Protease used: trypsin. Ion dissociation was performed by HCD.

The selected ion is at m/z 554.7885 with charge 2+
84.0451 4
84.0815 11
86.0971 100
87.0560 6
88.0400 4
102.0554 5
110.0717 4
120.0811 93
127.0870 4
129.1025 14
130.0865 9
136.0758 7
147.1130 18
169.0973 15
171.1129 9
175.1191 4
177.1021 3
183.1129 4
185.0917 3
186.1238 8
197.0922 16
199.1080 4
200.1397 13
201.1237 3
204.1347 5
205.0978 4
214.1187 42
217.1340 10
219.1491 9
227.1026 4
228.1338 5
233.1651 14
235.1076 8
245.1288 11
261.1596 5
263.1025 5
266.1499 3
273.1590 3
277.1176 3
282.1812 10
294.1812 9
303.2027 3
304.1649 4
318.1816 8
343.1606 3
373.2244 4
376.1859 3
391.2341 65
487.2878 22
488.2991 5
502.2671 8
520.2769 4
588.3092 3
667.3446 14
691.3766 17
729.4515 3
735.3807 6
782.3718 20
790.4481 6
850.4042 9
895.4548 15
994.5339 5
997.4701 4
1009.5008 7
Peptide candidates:
#1 VNIDFEPFK (0.99)
Formula: C53H77N11O15
Calculated monoisotopic mass: 1107.5601 Da
Matched intensity: 73%
Cleavages seen: 8 of 8
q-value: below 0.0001
Precursor neutral mass: 1107.562 Da
Order not shown by the fragments: none
Peak labels: 147.1130 is y1, 294.1812 is y2, 391.2341 is y3, 520.2769 is y4, 667.3446 is y5, 782.3718 is y6, 895.4548 is y7, 1009.5008 is y8, 214.1187 is b2, 129.1025 is y1-H2O, 130.0865 is y1-NH3, 373.2244 is y3-H2O, 502.2671 is y4-H2O, 197.0922 is b2-NH3, 186.1238 is a2, 199.1080 is int. EP-CO, 200.1397 is int. NI-CO, 217.1340 is int. PF-CO, 227.1026 is int. EP, 228.1338 is int. NI, 235.1076 is int. DF-CO, 245.1288 is int. PF, 263.1025 is int. DF, 277.1176 is int. FE, 343.1606 is int. NID, 376.1859 is int. IDF, 84.0451 is E-H2O immonium, 84.0815 is K-NH3 immonium, 86.0971 is L/I immonium, 87.0560 is N immonium, 88.0400 is D immonium, 102.0554 is E immonium, 120.0811 is F immonium
Likely interfering peptide: IGFVGFPSVGK, charge 2, m/z 554.31; its peaks: 171.1129 is b2, 204.1347 is y2, 303.2027 is y3, 318.1816 is b3, 487.2878 is y5, 691.3766 is y7, 790.4481 is y8, 994.5339 is y10